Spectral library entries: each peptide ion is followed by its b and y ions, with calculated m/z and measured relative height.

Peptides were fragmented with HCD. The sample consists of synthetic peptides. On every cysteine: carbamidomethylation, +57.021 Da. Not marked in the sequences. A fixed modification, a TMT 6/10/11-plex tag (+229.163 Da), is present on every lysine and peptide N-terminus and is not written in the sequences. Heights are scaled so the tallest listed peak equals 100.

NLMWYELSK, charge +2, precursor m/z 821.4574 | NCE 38
588.34: 100 = b3
344.21: 99 = b1
457.30: 92 = b2
868.50: 54 = y5
463.31: 53 = y2
774.42: 46 = b4
376.28: 41 = y1
576.39: 41 = y3
705.43: 40 = y4
1054.58: 39 = y6
1066.52: 37 = b6
937.48: 23 = b5
1185.62: 22 = y7
1179.61: 12 = b7
1298.70: 8 = y8
1266.64: 7 = b8

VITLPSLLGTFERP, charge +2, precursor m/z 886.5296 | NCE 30
1116.60: 100 = y10
656.45: 57 = b4
329.24: 50 = b1
1443.82: 44 = y13
1330.74: 43 = y12
442.32: 39 = b2
829.00: 37 = b13^2+
543.37: 35 = b3
1229.69: 22 = y11
272.17: 11 = y2
1066.71: 10 = b8
953.62: 8 = b7
1019.55: 7 = y9
840.54: 6 = b6
1123.73: 6 = b9
706.35: 5 = y6
1500.89: 5 = b12
819.44: 4 = y7
932.52: 4 = y8
1224.78: 4 = b10
548.28: 2 = y4
649.33: 2 = y5
116.07: 1 = y1

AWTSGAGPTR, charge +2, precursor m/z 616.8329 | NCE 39
175.12: 100 = y1
301.21: 63 = b1
860.45: 46 = b7
932.46: 46 = y9
803.42: 31 = b6
732.39: 30 = b5
746.38: 28 = y8
487.29: 21 = b2
588.33: 21 = b3
645.33: 18 = y7
1058.55: 12 = b9
373.22: 9 = y3
675.37: 9 = b4
501.28: 8 = y5

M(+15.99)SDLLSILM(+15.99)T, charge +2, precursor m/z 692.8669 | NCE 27
1118.63: 100 = b8
1005.55: 99 = b7
892.46: 77 = b6
693.39: 57 = y6
267.10: 55 = y2
805.43: 43 = b5
380.18: 34 = y3
580.30: 7 = y5
579.26: 6 = b3
493.27: 4 = y4

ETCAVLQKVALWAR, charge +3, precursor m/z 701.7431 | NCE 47
175.12: 100 = y1
691.33: 63 = b4
359.21: 48 = b1
790.40: 43 = b5
620.29: 42 = b3
694.90: 22 = b8^2+
460.26: 20 = b2
903.48: 17 = b6
744.44: 16 = b9^2+
246.16: 15 = y2
616.36: 14 = y5
432.24: 12 = y3
715.42: 11 = y6
545.32: 10 = y4
779.96: 8 = b10^2+
1031.54: 7 = b7
657.42: 5 = y9^2+
1313.83: 5 = y9
1200.74: 4 = y8
1072.68: 3 = y7
1483.93: 2 = y11